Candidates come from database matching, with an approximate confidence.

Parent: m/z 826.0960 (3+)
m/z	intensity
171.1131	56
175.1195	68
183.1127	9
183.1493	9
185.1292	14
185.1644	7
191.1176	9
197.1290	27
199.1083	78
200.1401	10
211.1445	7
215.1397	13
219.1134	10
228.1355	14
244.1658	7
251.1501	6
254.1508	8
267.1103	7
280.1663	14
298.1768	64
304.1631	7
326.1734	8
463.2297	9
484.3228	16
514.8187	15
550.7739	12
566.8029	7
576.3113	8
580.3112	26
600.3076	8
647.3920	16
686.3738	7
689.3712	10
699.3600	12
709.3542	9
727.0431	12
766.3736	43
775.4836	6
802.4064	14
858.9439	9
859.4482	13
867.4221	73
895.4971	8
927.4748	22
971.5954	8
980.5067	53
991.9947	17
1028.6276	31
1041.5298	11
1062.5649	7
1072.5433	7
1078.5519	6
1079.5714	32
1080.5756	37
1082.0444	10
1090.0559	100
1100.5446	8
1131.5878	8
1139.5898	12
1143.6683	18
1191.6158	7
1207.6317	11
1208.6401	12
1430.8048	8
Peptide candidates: no confident match
Precursor neutral mass: 2475.266 Da

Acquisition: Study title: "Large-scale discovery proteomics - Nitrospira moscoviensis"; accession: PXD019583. Taxon: Nitrospira moscoviensis. Sample conditions: strain: M-1; genome: NZ_CP011801.1; material: cells; medium: NOB mineral salts medium with nitrite; setting: membrane bioreactor, steady state; extract: membrane protein fraction (DDM solubilised). Digestion: trypsin. Tandem mass spectra were obtained on Q Exactive.